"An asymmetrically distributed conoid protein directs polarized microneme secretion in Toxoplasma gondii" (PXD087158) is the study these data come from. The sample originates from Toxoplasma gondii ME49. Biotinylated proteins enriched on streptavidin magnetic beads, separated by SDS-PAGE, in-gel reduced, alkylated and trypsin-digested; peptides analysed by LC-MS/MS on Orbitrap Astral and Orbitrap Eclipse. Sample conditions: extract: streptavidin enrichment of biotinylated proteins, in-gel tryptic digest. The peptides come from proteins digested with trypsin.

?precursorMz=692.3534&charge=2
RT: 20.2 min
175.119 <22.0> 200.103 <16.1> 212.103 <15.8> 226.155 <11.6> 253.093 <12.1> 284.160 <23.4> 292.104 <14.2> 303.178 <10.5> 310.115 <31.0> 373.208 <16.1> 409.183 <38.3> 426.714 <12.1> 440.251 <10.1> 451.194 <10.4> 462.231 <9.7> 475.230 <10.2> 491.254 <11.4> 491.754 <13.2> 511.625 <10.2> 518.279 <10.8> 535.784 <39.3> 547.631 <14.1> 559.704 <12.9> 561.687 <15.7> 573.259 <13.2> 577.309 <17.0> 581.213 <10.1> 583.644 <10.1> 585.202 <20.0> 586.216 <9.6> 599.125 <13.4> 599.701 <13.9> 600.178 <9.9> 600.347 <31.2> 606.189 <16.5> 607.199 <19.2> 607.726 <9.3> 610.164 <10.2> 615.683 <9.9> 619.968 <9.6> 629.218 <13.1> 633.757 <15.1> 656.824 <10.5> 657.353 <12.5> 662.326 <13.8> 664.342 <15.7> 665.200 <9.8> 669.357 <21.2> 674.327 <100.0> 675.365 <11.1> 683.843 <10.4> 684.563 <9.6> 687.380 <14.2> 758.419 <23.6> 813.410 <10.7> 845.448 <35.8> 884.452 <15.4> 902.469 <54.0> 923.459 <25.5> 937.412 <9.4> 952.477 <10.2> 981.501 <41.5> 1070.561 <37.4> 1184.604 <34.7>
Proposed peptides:
1) AQGGPAGSASPSLAGR	0.99
Modified residues: none
Molecular formula: C56H94N20O21
Calculated mass: 1382.6902 Da
Matched intensity: 31%
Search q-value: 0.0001
Protein match: AP2 domain transcription factor AP2XII-8 (AP2XII8, S8ESC0)
Position in protein: 1063-1078
Organism: Toxoplasma gondii
Order not fixed by the main ion series: A1-Q2, P5-A6, P11-L13, A14-G15
Fragment matches: y1 (175.12), b2 (200.10), int GGP (212.10), y3 (303.18), y12++ (535.78), y6 (600.35), prec-NH3++ (683.84), y7 (687.38), y8 (758.42), y9 (845.45), y10-H2O (884.45), y10 (902.47), y12 (1070.56), y14 (1184.60)